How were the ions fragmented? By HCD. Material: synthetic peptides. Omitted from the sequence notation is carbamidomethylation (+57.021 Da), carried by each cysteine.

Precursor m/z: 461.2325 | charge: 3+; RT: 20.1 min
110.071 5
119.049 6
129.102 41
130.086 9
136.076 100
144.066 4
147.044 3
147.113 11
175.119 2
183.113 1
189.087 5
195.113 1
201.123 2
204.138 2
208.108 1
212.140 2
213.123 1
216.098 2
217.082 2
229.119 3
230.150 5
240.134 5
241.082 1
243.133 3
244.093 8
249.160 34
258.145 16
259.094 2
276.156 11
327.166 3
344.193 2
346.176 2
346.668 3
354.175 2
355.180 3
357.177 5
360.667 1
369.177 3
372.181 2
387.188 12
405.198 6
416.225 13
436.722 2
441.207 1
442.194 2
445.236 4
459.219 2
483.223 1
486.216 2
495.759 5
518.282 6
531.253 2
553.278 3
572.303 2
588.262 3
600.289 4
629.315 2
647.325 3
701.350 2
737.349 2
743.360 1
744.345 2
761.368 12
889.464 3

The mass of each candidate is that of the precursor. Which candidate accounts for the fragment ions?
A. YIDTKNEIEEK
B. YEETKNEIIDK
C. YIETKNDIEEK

Best fit: A

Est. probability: 99%
Marked peaks: 129.102 is y1-H2O, 130.086 is y1-NH3, 136.076 is immonium Y, 147.113 is y1, 189.087 is DT-CO internal, 201.123 is ID-CO internal, 212.140 is TK-H2O internal, 216.098 is NE-CO internal, 217.082 is DT internal, 229.119 is ID internal, 230.150 is TK internal, 241.082 is EE-H2O internal, 243.133 is EI internal, 244.093 is NE internal, 249.160 is a2, 258.145 is y2-H2O, 259.094 is EE internal, 276.156 is y2, 344.193 is TKN internal, 357.177 is NEI internal, 372.181 is y6-H2O²⁺, 387.188 is y3-H2O, 405.198 is y3, 436.722 is y7-NH3²⁺, 445.236 is y7²⁺, 459.219 is DTKN internal, 486.216 is NEIE internal, 495.759 is y8²⁺, 518.282 is y4, 553.278 is y9²⁺, 629.315 is y5-H2O, 647.325 is y5, 743.360 is y6-H2O, 744.345 is y6-NH3, 761.368 is y6, 889.464 is y7
Looks chimeric with: QRWEHIDPSGR/3 at m/z 460.90, with 175.119 is y1, 416.225 is y4, 531.253 is y5, 600.289 is b4, 737.349 is b5